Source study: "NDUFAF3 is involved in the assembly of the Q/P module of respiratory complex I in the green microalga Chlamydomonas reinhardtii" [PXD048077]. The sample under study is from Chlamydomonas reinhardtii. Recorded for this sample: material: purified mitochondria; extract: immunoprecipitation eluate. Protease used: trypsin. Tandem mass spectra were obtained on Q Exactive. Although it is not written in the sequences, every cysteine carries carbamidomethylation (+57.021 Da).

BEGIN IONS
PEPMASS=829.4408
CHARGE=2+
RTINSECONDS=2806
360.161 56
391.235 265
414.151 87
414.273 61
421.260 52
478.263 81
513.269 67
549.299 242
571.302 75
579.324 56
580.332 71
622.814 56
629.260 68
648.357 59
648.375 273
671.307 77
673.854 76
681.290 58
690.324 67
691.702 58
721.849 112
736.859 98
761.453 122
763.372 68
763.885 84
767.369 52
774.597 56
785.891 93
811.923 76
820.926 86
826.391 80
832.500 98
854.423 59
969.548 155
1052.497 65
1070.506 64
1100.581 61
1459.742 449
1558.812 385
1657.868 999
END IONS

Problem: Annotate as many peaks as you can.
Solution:
mz,ion
391.235,y_3 +PFK
478.263,y_4 +S
549.299,y_5 +A
648.375,y_6 +V
761.453,y_7 +L
832.500,y_8 +A
969.548,y_9 +H
1100.581,y_10 +M
622.814,y_12++ +GS
1459.742,y_14 +NT
1558.812,y_15 +V
826.391,b_8
721.849,y_14-NH3++
671.307,b_7-H2O
673.854,b_14-H2O++
820.926,precursor-NH3++
1657.868,precursor

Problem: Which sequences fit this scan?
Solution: VVNTGSMHALVASPFK (prob. 0.99)

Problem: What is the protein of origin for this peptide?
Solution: 3-oxoacyl-[acyl-carrier-protein] reductase (CHLRE_12g495850v5, A8JDL8), residues 143 to 158.

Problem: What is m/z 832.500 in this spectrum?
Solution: m/z 832.500 represents y_8, namely the last 8 residues (ALVASPFK), charge 1+.

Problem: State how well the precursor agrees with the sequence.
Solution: Theoretical m/z 829.4402; mass error +0.8 ppm.

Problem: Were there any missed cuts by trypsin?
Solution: No missed sites.